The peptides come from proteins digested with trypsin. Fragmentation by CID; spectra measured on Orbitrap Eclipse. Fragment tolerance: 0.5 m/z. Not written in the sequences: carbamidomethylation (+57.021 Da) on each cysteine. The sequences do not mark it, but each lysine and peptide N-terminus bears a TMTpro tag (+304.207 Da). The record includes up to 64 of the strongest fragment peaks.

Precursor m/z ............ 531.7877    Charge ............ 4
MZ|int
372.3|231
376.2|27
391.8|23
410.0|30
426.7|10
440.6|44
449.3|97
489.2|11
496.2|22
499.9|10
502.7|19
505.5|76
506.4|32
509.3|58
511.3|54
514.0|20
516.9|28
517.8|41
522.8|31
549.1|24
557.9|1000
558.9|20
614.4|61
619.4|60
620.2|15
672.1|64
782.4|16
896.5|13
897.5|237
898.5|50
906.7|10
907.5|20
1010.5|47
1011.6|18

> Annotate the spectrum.
509.3 y6²⁺, 557.9 y7²⁺ +P, 372.3 y7³⁺, 614.4 y8²⁺ +I, 672.1 y9²⁺ +D, 376.2 b1 +A, 619.4 b3 +EN, 782.4 b4 +Y, 897.5 b5 +D, 449.3 b5²⁺, 1010.5 b6 +I, 620.2 b3 isotope, 898.5 b5 isotope, 1011.6 b6 isotope

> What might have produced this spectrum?
AENYDIPSADRHK
How sure: 99%

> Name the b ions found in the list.
b1, b3, b4, b5 and b6.

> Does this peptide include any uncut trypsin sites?
1 found, after R11.